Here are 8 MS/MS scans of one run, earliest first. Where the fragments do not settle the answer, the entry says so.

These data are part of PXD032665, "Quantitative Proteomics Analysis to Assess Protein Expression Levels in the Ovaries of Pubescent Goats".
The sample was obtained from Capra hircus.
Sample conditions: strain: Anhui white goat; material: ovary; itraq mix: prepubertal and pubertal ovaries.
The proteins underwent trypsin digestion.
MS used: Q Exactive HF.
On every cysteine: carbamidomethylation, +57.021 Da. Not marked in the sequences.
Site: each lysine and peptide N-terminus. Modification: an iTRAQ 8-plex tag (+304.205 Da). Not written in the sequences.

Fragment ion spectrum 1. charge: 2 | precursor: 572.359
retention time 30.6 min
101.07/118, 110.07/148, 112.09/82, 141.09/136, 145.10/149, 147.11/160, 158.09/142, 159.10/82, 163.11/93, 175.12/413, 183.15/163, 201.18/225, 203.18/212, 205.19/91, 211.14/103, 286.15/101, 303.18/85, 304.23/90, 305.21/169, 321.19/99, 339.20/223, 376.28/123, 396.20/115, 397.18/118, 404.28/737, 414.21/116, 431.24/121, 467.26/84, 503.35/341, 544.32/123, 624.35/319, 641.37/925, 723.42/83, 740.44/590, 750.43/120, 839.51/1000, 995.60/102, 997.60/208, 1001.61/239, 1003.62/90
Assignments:
641.37 → y5
404.28 → b1
740.44 → y6
175.12 → y1
503.35 → b2
624.35 → y5-NH3
339.20 → PIQ internal
183.15 → PI-CO internal
158.09 → y1-NH3
376.28 → a1
544.32 → y4
431.24 → y3
101.07 → immonium Q
414.21 → y3-NH3
211.14 → PI internal
286.15 → y2-NH3
321.19 → y5++
303.18 → y2
467.26 → PIQQ internal
723.42 → y6-NH3
112.09 → immonium R-NH3
Top candidate: VVPIQQR
Match confidence: highly likely
Matched intensity: 59% | Observed mass: 1142.703 Da

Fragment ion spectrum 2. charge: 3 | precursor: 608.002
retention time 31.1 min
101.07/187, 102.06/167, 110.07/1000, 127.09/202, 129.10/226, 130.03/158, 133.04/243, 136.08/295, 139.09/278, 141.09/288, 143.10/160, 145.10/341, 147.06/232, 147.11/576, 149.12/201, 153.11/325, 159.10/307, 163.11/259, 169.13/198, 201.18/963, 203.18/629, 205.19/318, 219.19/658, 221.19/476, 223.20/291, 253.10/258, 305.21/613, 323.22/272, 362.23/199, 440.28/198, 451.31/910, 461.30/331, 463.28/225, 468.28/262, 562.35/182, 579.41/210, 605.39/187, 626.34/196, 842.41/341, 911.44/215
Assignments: no ion series assigned
Top candidate: unknown
Observed mass: 1820.984 Da

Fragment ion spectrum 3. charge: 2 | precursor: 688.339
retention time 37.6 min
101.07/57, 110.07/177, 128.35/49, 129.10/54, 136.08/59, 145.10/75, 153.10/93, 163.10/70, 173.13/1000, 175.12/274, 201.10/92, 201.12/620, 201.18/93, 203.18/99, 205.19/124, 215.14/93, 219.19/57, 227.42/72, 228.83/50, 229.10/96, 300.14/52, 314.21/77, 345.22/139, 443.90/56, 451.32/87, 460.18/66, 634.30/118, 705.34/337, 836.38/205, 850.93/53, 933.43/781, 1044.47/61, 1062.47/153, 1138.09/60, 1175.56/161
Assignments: no ion series assigned
Top candidate: not identified
Observed mass: 1374.663 Da

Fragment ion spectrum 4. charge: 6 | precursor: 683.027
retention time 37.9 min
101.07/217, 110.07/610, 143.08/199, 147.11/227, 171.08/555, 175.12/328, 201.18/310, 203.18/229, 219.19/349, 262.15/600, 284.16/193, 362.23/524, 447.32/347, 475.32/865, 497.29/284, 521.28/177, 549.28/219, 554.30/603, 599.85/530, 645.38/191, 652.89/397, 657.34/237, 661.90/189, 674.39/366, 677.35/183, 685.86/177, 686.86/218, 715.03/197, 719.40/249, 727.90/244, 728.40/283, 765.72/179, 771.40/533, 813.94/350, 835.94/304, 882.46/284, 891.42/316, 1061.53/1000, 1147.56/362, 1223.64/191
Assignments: no ion series assigned
Top candidate: unknown
Observed mass: 4092.118 Da

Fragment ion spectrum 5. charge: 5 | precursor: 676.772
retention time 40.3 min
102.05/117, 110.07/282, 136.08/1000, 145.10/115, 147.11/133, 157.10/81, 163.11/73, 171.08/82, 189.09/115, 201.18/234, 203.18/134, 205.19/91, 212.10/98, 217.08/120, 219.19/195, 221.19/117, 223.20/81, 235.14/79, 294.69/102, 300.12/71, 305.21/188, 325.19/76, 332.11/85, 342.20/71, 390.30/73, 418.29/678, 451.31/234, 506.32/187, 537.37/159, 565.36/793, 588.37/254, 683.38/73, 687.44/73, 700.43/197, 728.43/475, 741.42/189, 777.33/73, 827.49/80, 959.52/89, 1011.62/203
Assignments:
136.08 → immonium Y
565.36 → b2
418.29 → b1
728.43 → b3
110.07 → immonium H
588.37 → y2
451.31 → y1
1011.62 → y6
700.43 → a3
741.42 → y14+++
305.21 → cleaved tag
506.32 → y6++
537.37 → a2
217.08 → SE internal
102.05 → immonium E
189.09 → SE-CO internal
294.69 → y2++
212.10 → PN internal
332.11 → SED internal
827.49 → b4
325.19 → PNL internal
687.44 → y3
390.30 → a1
300.12 → DPS internal
Top candidate: LFYVSEDPSDVNEKHPNLVHK
Match confidence: highly likely
Matched intensity: 77% | Taxon: Capra hircus | Observed mass: 3378.824 Da

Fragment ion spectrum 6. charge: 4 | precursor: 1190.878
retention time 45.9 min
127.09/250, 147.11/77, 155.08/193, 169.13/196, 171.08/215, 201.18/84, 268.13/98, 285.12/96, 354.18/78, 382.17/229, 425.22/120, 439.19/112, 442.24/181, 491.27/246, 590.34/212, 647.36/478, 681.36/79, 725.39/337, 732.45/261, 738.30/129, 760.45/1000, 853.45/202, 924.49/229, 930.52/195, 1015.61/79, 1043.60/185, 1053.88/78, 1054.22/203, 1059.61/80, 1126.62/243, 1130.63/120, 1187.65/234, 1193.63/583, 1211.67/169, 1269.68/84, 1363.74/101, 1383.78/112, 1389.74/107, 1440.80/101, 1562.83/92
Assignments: no ion series assigned
Top candidate: no reliable match
Observed mass: 4759.483 Da

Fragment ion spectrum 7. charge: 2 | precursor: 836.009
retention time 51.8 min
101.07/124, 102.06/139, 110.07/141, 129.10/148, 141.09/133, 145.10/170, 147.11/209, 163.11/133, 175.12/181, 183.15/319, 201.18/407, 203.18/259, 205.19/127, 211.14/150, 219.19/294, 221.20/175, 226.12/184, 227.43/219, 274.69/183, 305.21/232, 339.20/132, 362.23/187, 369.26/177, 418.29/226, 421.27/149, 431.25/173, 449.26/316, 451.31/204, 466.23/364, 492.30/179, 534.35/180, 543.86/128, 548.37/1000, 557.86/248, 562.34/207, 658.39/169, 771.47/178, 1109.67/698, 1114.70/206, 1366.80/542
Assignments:
1109.67 → y10
449.26 → b2
562.34 → b3
362.23 → b1
175.12 → y1
534.35 → a3
771.47 → y7
431.25 → b2-H2O
658.39 → y6
421.27 → a2
339.20 → LPQ internal
101.07 → immonium Q
Top candidate: GSLPQLISPIVSR
Match confidence: more likely than not
Observed mass: 1670.003 Da

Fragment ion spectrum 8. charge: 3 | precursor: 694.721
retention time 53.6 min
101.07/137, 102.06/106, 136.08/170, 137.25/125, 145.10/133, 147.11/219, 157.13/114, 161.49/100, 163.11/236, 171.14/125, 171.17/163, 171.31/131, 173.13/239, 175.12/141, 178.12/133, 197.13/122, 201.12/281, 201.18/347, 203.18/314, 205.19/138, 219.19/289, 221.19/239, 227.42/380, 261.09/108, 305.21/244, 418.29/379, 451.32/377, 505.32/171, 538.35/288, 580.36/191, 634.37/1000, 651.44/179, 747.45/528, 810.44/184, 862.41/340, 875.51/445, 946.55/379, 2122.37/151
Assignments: no ion series assigned
Top candidate: unassigned
Observed mass: 2081.141 Da